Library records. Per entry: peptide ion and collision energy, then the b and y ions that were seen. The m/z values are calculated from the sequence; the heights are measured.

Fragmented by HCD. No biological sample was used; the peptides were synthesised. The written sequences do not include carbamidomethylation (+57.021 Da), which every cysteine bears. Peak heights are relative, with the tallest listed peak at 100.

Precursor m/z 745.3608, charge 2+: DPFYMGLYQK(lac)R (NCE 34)
175.119 [100] "y1"
213.087 [44] "b2"
360.155 [43] "b3"
375.235 [9] "y2"
523.219 [10] "b4"
666.357 [24] "y4"
779.441 [15] "y5"
836.462 [88] "y6"
967.503 [99] "y7"
1130.566 [65] "y8"
1277.635 [23] "y9"

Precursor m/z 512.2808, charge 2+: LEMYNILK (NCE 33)
147.113 [41] "y1"
243.134 [67] "b2"
244.166 [4] "y4++"
260.197 [31] "y2"
373.281 [19] "y3"
374.174 [5] "b3"
391.217 [2] "y6++"
487.324 [22] "y4"
650.387 [38] "y5"
651.281 [14] "b5"
764.365 [6] "b6"
781.428 [100] "y6"
910.470 [51] "y7"

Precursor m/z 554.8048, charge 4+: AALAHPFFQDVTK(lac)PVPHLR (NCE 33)
143.081 [10] "b2"
175.119 [6] "y1"
213.135 [1] "y3++"
256.166 [3] "b3"
261.661 [6] "y4++"
288.203 [4] "y2"
311.195 [1] "y5++"
327.203 [1] "b4"
340.538 [1] "y8+++"
354.695 [1] "b7++"
359.722 [4] "y6++"
425.262 [2] "y3"
459.780 [5] "y7++"
464.262 [6] "b5"
492.259 [1] "b9++"
510.303 [2] "y8++"
522.315 [45] "y4"
549.772 [1] "b10++"
561.314 [1] "b6"
621.383 [4] "y5"
649.830 [1] "b12++"
708.383 [6] "b7"
718.436 [100] "y6"
828.449 [1] "y13++"
855.451 [6] "b8"
876.975 [1] "y14++"
918.552 [9] "y7"
983.510 [2] "b9"
1019.600 [10] "y8"
1098.537 [6] "b10"
1118.668 [1] "y9"
1197.605 [1] "b11"
1233.695 [1] "y10"
1298.653 [1] "b12"
1361.754 [1] "y11"

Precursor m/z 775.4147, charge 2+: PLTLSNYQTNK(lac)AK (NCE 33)
147.113 [14] "y1"
211.144 [90] "b2"
218.150 [18] "y2"
312.192 [87] "b3"
381.211 [6] "y6++"
418.266 [20] "y3"
425.276 [10] "b4"
512.308 [5] "b5"
532.309 [28] "y4"
626.351 [3] "b6"
633.357 [47] "y5"
666.843 [2] "b11++"
761.415 [36] "y6"
789.414 [4] "b7"
917.473 [2] "b8"
924.479 [42] "y7"
1018.520 [2] "b9"
1038.521 [40] "y8"
1125.553 [100] "y9"
1132.563 [4] "b10"
1238.638 [40] "y10"
1332.679 [2] "b11"
1339.685 [72] "y11"
1452.769 [11] "y12"

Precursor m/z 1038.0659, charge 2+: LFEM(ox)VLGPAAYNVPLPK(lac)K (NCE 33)
147.113 [54] "y1"
261.160 [23] "b2"
347.229 [11] "y2"
390.202 [20] "b3"
444.282 [100] "y3"
537.238 [30] "b4"
654.419 [71] "y5"
843.468 [17] "y15++"
1326.742 [44] "y12"

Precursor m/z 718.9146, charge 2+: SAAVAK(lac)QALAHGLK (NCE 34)
147.113 [11] "y1"
159.076 [34] "b2"
230.114 [100] "b3"
260.197 [4] "y2"
317.218 [19] "y3"
329.182 [28] "b4"
400.219 [18] "b5"
454.277 [33] "y4"
519.309 [9] "y9++"
525.314 [24] "y5"
554.827 [12] "y10++"
600.335 [3] "b6"
604.362 [7] "y11++"
638.398 [18] "y6"
639.880 [7] "y12++"
709.436 [32] "y7"
728.394 [2] "b7"
799.431 [2] "b8"
837.494 [37] "y8"
1037.610 [50] "y9"
1108.647 [87] "y10"
1177.632 [2] "b12"
1207.716 [16] "y11"
1278.753 [6] "y12"
1290.716 [3] "b13"